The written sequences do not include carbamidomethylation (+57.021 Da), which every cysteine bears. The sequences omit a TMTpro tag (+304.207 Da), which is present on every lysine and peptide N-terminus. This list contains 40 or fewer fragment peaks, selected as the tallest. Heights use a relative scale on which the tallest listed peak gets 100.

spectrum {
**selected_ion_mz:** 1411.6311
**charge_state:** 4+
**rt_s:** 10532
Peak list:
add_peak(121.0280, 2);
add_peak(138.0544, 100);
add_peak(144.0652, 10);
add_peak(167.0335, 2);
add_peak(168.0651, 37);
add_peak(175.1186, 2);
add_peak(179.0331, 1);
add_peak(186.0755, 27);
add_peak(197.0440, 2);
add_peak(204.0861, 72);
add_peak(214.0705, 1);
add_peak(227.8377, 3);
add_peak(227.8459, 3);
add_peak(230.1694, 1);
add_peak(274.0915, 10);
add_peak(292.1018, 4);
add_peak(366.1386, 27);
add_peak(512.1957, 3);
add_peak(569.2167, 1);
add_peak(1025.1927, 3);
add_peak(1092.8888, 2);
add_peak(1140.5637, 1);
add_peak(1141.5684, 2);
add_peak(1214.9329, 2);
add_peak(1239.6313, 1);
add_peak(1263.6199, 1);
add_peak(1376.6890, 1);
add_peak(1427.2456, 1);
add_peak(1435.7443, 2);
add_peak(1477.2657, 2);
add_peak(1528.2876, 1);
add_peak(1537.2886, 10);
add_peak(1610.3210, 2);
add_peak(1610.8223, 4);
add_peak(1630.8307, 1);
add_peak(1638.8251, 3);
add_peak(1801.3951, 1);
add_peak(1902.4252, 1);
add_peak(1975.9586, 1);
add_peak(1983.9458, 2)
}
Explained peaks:
175.1186 y(1) +R
1140.5637 y(6)
1239.6313 y(7) +V
1376.6890 y(8) +H
138.0544 ox HexNAc fragment
144.0652 ox HexNAc fragment
168.0651 ox HexNAc-2H2O
186.0755 ox HexNAc-H2O
204.0861 ox HexNAc
274.0915 ox NeuAc-H2O
292.1018 ox NeuAc
366.1386 ox HexHexNAc
1025.1927 Y1+++
1092.8888 Y2+++
1435.7443 Y0++
1537.2886 Y1++
1638.8251 Y2++
1141.5684 y(6) 13C
What it could be:
- TNSTFVQALVEHVKEECDR plus an N-glycan near 2773 Da; its composition is open, 0.90

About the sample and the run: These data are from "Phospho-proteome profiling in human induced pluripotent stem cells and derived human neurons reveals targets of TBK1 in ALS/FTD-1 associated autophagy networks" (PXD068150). The sample was obtained from Homo sapiens. Recorded for this sample: method: TMTpro 18-plex, Orbitrap HCD MS2. The peptides come from proteins digested with trypsin. Fragmented using HCD.